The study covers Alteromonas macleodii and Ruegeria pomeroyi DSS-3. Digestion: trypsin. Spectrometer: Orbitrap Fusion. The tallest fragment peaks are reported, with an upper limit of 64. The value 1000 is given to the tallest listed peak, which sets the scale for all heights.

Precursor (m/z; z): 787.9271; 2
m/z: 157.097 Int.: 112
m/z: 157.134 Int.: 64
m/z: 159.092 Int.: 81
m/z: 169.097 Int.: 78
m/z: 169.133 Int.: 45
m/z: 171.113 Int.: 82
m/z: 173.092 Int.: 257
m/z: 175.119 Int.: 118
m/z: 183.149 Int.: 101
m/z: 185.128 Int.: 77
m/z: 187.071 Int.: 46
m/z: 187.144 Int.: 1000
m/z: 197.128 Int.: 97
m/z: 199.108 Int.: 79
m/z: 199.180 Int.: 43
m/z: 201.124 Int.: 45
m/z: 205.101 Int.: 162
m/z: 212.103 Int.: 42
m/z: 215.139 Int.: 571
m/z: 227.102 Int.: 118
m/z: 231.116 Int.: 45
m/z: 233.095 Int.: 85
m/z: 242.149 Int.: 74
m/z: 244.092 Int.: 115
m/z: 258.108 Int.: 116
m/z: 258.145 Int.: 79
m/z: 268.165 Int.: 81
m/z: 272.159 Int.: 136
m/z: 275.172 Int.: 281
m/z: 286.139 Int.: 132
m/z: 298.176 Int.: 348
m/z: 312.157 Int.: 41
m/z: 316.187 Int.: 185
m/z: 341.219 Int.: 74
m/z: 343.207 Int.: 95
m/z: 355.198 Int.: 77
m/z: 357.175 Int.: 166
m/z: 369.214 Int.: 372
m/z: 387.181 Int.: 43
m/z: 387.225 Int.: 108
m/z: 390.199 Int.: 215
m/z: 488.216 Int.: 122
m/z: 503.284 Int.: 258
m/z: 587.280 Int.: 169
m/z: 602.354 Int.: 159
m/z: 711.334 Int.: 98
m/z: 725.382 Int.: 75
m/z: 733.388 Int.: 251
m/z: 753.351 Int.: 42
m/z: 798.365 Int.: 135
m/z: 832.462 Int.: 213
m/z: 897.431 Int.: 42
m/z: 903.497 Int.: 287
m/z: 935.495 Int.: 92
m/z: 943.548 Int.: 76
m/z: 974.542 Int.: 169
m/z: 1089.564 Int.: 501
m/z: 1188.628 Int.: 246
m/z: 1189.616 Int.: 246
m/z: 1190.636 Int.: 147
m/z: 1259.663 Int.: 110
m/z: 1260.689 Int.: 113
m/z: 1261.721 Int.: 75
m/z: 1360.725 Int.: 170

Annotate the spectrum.
| m/z | ion |
|---|---|
| 275.172 | y(3) +GAK |
| 390.199 | y(4) +D |
| 503.284 | y(5) +I |
| 602.354 | y(6) +V |
| 733.388 | y(7) +M |
| 832.462 | y(8) +V |
| 903.497 | y(9) +A |
| 974.542 | y(10) +A |
| 1089.564 | y(11) +D |
| 1188.628 | y(12) +V |
| 1259.663 | y(13) +A |
| 1360.725 | y(14) +T |
| 215.139 | b(2) +TL |
| 316.187 | b(3) +T |
| 387.225 | b(4) +A |
| 201.124 | y(2)-17 |
| 258.145 | y(3)-17 |
| 197.128 | b(2)-18 |
| 298.176 | b(3)-18 |
| 369.214 | b(4)-18 |
| 725.382 | b(8)-18 |
| 187.144 | a(2) |
| 171.113 | int(AV) |
| 173.092 | int(TA) |
| 187.071 | int(DA) |
| 231.116 | int(VM) |
| 242.149 | int(AAV) |
| 244.092 | int(DGA) |
| 258.108 | int(DAA) |
| 272.159 | int(TAV) |
| 286.139 | int(AVD) |
| 357.175 | int(AVDA) |

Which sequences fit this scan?
TLTAVDAAVMVIDGAK 0.99

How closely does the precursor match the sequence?
The mass error is +0.7 ppm, as the calculated m/z is 787.9265.

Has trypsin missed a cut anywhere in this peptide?
None present.